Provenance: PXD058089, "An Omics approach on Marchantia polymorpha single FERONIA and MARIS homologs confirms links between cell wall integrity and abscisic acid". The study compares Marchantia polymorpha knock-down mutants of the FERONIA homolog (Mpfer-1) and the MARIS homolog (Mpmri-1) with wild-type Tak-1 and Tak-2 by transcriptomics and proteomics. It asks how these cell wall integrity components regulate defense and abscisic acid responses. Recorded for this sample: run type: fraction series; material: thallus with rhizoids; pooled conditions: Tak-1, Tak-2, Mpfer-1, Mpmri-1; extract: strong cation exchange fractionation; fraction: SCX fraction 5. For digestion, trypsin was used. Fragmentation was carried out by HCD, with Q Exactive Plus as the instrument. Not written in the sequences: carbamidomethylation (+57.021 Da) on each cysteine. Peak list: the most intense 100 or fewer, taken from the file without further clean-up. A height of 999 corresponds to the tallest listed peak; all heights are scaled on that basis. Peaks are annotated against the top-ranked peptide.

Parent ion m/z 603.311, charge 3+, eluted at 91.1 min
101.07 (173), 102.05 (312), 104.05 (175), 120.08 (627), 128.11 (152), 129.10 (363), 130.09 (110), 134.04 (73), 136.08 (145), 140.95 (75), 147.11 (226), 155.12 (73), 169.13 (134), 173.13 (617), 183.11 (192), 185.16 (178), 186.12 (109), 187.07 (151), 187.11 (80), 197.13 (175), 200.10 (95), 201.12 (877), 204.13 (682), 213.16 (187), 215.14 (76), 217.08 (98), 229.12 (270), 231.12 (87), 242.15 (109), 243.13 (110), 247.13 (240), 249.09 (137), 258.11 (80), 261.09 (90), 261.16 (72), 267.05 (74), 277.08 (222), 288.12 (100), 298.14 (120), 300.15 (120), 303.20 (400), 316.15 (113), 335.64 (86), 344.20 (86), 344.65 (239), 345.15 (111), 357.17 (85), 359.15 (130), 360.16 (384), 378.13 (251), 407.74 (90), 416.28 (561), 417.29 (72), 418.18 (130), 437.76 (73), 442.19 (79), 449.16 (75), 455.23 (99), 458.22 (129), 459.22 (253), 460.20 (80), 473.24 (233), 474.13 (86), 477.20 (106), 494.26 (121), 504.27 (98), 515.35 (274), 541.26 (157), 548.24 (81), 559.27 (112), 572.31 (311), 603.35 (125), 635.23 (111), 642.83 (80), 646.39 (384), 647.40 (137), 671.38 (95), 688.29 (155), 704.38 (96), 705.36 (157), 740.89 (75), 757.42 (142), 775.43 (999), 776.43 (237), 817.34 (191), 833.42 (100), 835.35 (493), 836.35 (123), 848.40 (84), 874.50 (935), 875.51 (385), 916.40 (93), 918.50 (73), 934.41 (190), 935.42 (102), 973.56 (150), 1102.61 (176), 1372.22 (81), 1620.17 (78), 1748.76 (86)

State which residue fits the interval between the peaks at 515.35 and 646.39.
With a residue mass of 131.04, methionine (M) matches the gap of 131.04.

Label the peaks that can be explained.
102.05: immonium E; 104.05: immonium M; 129.10: y1-H2O; 130.09: y1-NH3; 147.11: y1; 173.13: a2; 183.11: b2-H2O; 185.16: internal VL-CO; 186.12: y2-H2O; 187.07: internal DA; 187.11: y2-NH3; 201.12: b2; 204.13: y2; 213.16: internal VL; 217.08: internal TD; 229.12: internal EV; 231.12: internal MV; 249.09: internal TM(ox); 258.11: internal DAA; 261.09: internal EM; 277.08: internal M(ox)E; 288.12: internal TDA; 298.14: b3-H2O; 303.20: y3; 316.15: b3; 344.20: internal MVL; 359.15: internal TDAA; 360.16: internal VEM; 378.13: internal TM(ox)E; 416.28: y4; 417.29: y4+i; 437.76: y8^2; 458.22: b5; 459.22: internal VVEM; 473.24: internal EMVL; 477.20: internal TM(ox)EV; 515.35: y5; 541.26: b6-H2O; 559.27: b6; 646.39: y6; 647.40: y6+i; 688.29: b7-H2O; 757.42: y7-H2O; 775.43: y7; 776.43: y7+i; 817.34: b8-H2O; 835.35: b8; 836.35: b8+i; 874.50: y8; 875.51: y8+i; 916.40: b9-H2O; 934.41: b9; 935.42: b9+i; 973.56: y9; 1102.61: y10

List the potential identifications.
- VTDAATM(ox)EVVEMVLVGK [99%]

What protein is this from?
acetylglutamate kinase (AXG93_2752s1960, A0A176VTP7), residues 152 to 168.

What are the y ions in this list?
y1, y2, y3, y4, y5, y6, y7, y8, y9 and y10.